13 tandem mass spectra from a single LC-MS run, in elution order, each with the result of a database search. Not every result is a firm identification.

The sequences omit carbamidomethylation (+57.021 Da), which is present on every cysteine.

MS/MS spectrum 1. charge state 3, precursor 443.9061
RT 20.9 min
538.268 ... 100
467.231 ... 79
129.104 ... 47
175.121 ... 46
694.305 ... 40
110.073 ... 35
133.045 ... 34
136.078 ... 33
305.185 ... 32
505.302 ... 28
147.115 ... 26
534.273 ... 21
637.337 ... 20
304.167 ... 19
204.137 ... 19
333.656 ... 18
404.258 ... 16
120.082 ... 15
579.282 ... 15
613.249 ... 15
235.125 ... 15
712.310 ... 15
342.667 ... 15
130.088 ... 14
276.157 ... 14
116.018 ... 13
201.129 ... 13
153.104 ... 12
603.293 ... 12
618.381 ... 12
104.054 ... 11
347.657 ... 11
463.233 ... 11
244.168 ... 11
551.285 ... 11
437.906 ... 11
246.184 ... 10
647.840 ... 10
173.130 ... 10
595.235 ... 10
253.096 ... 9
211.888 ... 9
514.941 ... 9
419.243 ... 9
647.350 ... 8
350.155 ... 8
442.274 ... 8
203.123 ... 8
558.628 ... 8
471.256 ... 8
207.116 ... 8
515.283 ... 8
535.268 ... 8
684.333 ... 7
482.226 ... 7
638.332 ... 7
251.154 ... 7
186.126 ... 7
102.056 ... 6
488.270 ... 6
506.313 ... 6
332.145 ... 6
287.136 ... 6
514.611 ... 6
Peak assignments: 147.115 = y1, 204.137 = y2, 305.185 = y3, 404.258 = y4, 505.302 = y5, 618.381 = y6, 613.249 = b6, 712.310 = b7, 129.104 = y1-H2O, 130.088 = y1-NH3, 186.126 = y2-H2O, 488.270 = y5-NH3, 595.235 = b6-H2O, 694.305 = b7-H2O, 347.657 = b7-H2O^2+, 437.906 = prec-H2O^3+, 467.231 = HETV internal, 102.056 = immonium E, 104.054 = immonium M, 110.073 = immonium H
Candidates:
  GGMHETVLTVTGK - near certain
PTMs: none | Formula: C56H96N16O19S | Protein: Supervillin (SVIL, O95425) | Organism: Homo sapiens

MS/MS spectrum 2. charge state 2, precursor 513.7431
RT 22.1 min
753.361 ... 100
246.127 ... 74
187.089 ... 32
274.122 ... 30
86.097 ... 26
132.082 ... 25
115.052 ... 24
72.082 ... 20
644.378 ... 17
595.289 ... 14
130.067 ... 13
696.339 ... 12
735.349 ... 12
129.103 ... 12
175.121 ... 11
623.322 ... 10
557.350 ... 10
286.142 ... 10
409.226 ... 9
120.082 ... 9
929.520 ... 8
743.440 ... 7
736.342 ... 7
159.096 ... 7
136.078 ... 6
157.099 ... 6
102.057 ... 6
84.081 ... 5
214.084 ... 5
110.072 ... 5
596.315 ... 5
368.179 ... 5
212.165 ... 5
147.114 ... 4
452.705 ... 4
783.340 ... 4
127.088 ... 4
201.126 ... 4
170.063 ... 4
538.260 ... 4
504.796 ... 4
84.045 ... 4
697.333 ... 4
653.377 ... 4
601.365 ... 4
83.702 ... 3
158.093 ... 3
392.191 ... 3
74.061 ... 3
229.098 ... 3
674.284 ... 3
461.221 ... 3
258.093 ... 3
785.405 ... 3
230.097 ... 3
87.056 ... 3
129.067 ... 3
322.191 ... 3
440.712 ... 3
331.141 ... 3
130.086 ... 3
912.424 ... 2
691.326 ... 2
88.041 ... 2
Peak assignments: 175.121 = y1, 322.191 = y2, 409.226 = y3, 595.289 = y5, 696.339 = y6, 753.361 = y7, 274.122 = b2, 331.141 = b3, 158.093 = y1-NH3, 735.349 = y7-H2O, 368.179 = y7-H2O^2+, 461.221 = y8-H2O^2+, 246.127 = a2, 74.061 = immonium T, 84.045 = immonium E-H2O, 102.057 = immonium E, 120.082 = immonium F, 159.096 = immonium W
Candidates:
  SWGTGESFR - near certain
PTMs: none | Formula: C45H63N13O15 | Protein: Lamin-B2 (LMNB2, Q03252) | Organism: Homo sapiens

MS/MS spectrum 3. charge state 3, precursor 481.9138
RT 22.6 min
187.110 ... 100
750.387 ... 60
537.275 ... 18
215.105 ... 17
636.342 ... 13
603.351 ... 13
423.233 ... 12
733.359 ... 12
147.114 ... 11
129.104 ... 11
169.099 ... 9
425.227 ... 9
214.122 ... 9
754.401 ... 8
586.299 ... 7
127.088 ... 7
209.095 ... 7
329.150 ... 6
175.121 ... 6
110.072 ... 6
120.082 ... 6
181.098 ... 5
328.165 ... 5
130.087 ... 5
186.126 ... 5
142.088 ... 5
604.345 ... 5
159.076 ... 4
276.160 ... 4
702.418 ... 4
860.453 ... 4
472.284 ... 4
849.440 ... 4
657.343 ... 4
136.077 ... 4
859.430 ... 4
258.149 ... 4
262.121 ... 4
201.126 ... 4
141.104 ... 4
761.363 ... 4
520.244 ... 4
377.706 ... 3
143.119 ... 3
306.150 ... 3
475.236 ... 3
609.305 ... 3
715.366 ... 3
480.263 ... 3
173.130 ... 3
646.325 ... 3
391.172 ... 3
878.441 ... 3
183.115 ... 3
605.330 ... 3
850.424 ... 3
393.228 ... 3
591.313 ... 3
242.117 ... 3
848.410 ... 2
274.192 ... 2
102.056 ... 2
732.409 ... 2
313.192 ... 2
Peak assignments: 175.121 = y1, 472.284 = y4, 715.366 = y6, 878.441 = y7, 110.072 = immonium H, 136.077 = immonium Y
Candidates:
  VPTMHYQDSLPR - toss-up

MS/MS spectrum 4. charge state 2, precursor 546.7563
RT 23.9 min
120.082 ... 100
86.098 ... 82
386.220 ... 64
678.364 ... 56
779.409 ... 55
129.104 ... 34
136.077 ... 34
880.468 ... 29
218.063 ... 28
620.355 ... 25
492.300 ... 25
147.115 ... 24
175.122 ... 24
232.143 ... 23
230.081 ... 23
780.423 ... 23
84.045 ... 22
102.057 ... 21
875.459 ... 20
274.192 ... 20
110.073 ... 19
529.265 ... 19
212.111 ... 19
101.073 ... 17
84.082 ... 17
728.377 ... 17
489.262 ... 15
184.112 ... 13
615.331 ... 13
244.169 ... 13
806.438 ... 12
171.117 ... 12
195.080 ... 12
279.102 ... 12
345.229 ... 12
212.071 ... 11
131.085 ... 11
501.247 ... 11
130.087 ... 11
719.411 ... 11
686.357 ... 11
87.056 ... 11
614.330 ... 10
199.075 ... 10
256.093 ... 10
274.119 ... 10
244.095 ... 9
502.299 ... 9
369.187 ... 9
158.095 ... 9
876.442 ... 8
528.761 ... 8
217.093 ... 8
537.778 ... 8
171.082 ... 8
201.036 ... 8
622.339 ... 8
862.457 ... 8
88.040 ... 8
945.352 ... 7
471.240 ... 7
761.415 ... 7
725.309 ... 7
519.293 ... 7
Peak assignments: 175.122 = y1, 386.220 = y3, 501.247 = y4, 614.330 = y5, 728.377 = y6, 875.459 = y7, 218.063 = b2, 158.095 = y1-NH3, 369.187 = y3-NH3, 86.098 = immonium L/I, 87.056 = immonium N, 88.040 = immonium D, 120.082 = immonium F
Candidates:
  GCFNLDPNR - near certain
PTMs: only the fixed ones | Formula: C45H69N15O15S | Protein: THO complex subunit 2 (THOC2, Q8NI27) | Organism: Homo sapiens

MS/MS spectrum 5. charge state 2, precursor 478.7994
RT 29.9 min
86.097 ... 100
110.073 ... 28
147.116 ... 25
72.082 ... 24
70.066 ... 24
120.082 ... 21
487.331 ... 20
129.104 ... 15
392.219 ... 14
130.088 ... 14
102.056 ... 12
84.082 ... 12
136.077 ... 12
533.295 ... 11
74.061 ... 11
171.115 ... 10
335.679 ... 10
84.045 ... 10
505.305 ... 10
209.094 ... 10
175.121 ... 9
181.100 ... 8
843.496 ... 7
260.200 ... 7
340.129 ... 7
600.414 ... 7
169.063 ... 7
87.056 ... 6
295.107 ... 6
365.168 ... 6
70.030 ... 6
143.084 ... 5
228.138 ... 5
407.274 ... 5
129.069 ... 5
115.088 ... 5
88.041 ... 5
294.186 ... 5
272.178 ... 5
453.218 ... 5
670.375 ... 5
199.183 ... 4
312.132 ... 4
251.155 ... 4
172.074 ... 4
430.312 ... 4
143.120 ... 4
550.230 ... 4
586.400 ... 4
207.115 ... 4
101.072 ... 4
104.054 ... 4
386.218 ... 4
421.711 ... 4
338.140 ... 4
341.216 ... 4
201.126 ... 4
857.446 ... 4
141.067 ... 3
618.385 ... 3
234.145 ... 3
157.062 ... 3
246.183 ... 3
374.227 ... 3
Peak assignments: 246.183 = y2, 586.400 = y6, 843.496 = y9, 171.115 = b2, 129.104 = y1-H2O, 130.088 = y1-NH3, 143.120 = a2, 341.216 = AVGL internal, 72.082 = immonium V, 84.045 = immonium E-H2O, 84.082 = immonium K-NH3, 86.097 = immonium L/I, 102.056 = immonium E
Candidates:
  LGAEAVGLVK - toss-up

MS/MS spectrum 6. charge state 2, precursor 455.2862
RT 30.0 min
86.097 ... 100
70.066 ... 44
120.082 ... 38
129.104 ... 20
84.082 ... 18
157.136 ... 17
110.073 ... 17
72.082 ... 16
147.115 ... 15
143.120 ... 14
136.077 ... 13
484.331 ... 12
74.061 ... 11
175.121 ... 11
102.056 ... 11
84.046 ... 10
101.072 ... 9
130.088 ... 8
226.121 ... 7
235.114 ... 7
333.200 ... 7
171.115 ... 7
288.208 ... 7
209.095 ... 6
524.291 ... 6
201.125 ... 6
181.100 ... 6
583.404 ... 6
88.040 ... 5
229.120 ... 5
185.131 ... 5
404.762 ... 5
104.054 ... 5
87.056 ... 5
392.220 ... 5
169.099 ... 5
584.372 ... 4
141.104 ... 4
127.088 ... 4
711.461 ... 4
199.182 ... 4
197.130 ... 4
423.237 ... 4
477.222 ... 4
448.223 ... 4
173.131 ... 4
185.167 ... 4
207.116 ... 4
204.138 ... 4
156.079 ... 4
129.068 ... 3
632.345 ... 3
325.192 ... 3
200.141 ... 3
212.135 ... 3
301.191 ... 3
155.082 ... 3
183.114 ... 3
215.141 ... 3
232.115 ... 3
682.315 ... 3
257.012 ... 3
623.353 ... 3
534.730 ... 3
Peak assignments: 175.121 = y1, 288.208 = y2, 484.331 = y4, 583.404 = y5, 711.461 = y6, 404.762 = y7^2+, 181.100 = b2-H2O, 74.061 = a1, 171.115 = a2, 325.192 = PQV internal, 70.066 = immonium P, 72.082 = immonium V, 84.046 = immonium Q-NH3, 86.097 = immonium L/I, 101.072 = immonium Q
Candidates:
  TPQVPVLR - very likely
PTMs: none | Formula: C41H72N12O11 | Protein: Gamma-tubulin complex component 2 (TUBGCP2, Q9BSJ2) | Organism: Homo sapiens

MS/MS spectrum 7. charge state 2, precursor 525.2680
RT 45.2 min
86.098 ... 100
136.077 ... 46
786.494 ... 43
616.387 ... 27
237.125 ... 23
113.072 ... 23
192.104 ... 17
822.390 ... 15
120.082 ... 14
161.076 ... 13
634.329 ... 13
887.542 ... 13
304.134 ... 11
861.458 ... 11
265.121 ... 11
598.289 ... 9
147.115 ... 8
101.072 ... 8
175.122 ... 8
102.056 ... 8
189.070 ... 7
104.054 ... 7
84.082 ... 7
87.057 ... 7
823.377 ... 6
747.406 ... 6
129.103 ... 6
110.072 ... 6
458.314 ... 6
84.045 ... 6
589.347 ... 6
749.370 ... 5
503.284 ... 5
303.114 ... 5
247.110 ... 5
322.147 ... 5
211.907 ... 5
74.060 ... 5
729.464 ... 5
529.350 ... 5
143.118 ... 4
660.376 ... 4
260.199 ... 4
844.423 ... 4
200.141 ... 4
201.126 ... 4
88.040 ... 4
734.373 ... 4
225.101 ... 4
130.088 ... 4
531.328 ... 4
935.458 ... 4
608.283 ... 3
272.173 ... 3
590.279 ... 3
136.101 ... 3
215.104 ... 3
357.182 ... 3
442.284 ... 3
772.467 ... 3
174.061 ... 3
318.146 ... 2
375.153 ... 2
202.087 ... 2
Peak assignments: 147.115 = y1, 260.199 = y2, 503.284 = y4, 634.329 = y5, 747.406 = y6, 861.458 = y7, 189.070 = b2, 303.114 = b3, 129.103 = y1-H2O, 130.088 = y1-NH3, 844.423 = y7-NH3, 161.076 = a2, 357.182 = NEL internal, 84.045 = immonium E-H2O, 84.082 = immonium K-NH3, 86.098 = immonium L/I, 87.057 = immonium N, 102.056 = immonium E, 104.054 = immonium M
Candidates:
  GMNLMNELK - very likely
PTMs: none | Formula: C43H76N12O14S2 | Protein: Tumor protein D53 (TPD52L1, Q16890) | Organism: Homo sapiens

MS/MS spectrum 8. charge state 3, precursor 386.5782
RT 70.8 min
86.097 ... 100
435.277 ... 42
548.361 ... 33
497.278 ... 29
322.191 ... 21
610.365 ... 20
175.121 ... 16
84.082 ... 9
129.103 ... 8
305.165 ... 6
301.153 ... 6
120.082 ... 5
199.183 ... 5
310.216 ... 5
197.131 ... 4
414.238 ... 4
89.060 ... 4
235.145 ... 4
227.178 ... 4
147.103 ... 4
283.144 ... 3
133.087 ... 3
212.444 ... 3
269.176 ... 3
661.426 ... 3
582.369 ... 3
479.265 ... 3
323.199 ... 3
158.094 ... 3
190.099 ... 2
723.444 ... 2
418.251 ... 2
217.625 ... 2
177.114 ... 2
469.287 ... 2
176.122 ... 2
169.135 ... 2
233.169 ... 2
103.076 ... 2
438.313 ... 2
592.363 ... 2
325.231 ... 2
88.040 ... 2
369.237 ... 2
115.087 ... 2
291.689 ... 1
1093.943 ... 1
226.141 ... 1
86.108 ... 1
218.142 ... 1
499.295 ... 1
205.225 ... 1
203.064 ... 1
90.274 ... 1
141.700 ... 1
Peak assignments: 175.121 = y1, 322.191 = y2, 435.277 = y3, 218.142 = y3^2+, 548.361 = y4, 301.153 = b3, 497.278 = b5, 610.365 = b6, 723.444 = b7, 158.094 = y1-NH3, 305.165 = y2-NH3, 418.251 = y3-NH3, 283.144 = b3-H2O, 479.265 = b5-H2O, 88.040 = a1, 582.369 = a6, 169.135 = PV-CO internal, 197.131 = PV internal, 199.183 = IL-CO internal, 227.178 = IL internal, 310.216 = PVI internal, 438.313 = KPVI internal, 84.082 = immonium K-NH3, 86.097 = immonium L/I, 120.082 = immonium F
Candidates:
  DGKPVILLFR - near certain
PTMs: none | Formula: C55H92N14O13 | Protein: Aladin (AAAS, Q9NRG9) | Organism: Homo sapiens

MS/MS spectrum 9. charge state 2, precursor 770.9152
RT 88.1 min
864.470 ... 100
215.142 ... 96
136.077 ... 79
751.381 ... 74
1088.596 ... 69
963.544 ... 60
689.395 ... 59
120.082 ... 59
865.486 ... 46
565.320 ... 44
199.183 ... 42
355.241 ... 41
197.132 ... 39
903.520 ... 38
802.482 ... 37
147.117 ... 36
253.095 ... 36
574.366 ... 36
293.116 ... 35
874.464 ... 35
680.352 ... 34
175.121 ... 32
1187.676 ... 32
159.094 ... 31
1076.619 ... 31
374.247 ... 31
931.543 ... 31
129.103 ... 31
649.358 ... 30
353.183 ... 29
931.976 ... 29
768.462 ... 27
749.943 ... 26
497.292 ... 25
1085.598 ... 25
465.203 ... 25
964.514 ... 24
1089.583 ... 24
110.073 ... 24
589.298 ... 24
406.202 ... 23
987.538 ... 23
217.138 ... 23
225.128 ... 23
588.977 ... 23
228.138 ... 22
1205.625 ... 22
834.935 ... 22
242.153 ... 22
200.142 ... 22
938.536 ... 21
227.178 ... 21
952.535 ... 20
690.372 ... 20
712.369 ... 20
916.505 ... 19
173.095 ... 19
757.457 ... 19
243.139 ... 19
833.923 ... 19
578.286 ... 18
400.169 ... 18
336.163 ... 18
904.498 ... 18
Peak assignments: 175.121 = y1, 565.320 = y5, 680.352 = y6, 751.381 = y7, 864.470 = y8, 963.544 = y9, 1076.619 = y10, 173.095 = b2, 336.163 = b3, 465.203 = b4, 578.286 = b5, 1187.676 = y11-H2O, 406.202 = YEL internal, 120.082 = immonium F, 136.077 = immonium Y
Candidates:
  TAYELVLADGSFVR - near certain
PTMs: none | Formula: C70H109N17O22 | Protein: Delta(24)-sterol reductase (DHCR24, Q15392) | Organism: Homo sapiens

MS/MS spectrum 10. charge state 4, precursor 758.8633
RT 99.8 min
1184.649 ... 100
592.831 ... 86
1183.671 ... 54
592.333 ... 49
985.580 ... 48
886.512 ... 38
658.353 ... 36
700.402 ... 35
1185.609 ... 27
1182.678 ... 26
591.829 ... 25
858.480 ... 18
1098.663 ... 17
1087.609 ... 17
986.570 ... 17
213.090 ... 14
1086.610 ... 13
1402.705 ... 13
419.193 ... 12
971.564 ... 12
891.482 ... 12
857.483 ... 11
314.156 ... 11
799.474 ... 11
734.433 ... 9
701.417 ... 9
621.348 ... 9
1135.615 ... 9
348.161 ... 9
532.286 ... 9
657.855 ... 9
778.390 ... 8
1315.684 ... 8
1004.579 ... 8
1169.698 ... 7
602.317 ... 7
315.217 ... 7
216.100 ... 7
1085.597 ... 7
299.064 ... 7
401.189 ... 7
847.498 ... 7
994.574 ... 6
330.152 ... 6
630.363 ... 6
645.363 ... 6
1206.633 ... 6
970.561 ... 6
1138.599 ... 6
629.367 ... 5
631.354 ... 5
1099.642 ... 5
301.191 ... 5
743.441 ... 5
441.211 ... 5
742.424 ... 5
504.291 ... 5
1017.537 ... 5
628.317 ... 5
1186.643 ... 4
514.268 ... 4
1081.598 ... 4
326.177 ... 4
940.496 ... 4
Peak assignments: none
Candidates: not identified

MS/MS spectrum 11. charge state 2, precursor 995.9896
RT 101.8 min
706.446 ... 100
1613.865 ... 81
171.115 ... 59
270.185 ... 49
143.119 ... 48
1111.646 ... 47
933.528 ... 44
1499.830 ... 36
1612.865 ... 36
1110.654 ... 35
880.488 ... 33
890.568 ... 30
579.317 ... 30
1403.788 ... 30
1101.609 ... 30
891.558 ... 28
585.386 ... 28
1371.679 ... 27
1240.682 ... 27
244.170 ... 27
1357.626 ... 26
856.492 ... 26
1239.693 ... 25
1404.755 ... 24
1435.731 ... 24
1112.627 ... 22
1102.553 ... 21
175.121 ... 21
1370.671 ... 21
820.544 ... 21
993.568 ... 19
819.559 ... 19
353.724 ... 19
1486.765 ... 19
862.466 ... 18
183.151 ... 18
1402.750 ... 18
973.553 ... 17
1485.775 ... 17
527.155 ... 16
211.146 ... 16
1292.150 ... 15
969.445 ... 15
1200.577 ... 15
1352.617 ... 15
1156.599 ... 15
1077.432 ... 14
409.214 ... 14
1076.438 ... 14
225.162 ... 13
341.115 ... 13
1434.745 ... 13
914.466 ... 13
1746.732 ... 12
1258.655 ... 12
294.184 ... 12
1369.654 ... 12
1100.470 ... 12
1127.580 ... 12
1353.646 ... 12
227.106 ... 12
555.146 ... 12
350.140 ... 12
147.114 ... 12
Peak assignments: 147.114 = y1, 294.184 = y2, 409.214 = y3, 579.317 = y5, 880.488 = y8, 993.568 = y9, 1485.775 = y13, 862.466 = y8-H2O, 341.115 = b3-H2O
Candidates:
  EDNFNNTYISTIGIDFK - very likely
PTMs: none | Formula: C89H131N21O31 | Protein: Ras-related protein Rab-13 (RAB13, P51153) | Organism: Homo sapiens

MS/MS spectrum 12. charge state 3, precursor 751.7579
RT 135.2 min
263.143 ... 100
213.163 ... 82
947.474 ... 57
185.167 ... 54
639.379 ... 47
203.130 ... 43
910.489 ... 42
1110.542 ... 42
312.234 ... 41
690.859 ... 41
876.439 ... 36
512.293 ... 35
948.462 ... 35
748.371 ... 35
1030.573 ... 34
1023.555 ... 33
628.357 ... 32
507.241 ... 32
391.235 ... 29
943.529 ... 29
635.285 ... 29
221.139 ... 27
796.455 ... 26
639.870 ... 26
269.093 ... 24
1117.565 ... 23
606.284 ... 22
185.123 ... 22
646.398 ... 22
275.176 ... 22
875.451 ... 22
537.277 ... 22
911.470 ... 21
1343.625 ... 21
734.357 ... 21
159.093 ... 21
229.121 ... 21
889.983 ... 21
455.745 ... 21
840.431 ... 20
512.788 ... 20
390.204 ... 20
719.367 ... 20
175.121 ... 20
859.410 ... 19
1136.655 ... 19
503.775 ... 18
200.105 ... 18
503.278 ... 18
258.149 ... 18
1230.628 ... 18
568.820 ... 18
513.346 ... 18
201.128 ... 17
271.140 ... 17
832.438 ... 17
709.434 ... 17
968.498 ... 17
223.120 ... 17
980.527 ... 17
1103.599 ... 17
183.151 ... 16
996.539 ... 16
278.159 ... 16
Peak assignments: 263.143 = y2, 391.235 = y3, 646.398 = y6, 258.149 = b2, 910.489 = b8, 455.745 = b8^2+, 1023.555 = b9, 512.293 = b9^2+, 1136.655 = b10, 568.820 = b10^2+, 690.859 = b12^2+, 875.451 = b16^2+, 503.278 = b9-H2O^2+, 503.775 = b9-NH3^2+, 271.140 = AAQ internal
Candidates:
  EKRPEAAQLLEDVQAALKPF - very likely
PTMs: none | Formula: C101H165N27O31 | Protein: Cysteine--tRNA ligase, cytoplasmic (CARS1, P49589) | Organism: Homo sapiens

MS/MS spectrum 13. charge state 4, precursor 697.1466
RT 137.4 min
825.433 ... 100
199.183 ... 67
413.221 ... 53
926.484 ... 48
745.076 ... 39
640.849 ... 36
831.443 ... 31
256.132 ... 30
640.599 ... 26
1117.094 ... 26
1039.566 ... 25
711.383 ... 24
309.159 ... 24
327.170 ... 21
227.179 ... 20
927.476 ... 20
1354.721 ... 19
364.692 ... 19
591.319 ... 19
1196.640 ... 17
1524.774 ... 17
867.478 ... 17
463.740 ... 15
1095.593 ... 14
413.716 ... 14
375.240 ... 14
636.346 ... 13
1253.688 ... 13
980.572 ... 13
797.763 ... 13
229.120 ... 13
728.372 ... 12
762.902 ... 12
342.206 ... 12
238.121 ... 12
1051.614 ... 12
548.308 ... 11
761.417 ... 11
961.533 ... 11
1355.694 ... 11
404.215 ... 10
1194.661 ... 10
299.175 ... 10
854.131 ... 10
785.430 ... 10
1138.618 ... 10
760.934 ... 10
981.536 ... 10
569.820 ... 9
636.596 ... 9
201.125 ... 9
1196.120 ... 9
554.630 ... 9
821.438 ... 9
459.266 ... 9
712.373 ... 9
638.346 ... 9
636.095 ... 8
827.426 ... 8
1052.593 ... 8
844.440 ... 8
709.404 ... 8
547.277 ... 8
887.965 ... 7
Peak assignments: none
Candidates: unknown

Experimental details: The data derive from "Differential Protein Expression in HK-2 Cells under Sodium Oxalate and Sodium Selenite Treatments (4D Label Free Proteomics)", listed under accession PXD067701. In terms of species, the sample is from Homo sapiens. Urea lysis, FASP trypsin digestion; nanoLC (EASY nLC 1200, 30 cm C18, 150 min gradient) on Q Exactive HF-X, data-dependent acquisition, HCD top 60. The sample: strain: HK-2; material: cells. Proteolysis: trypsin. Fragmentation type: HCD.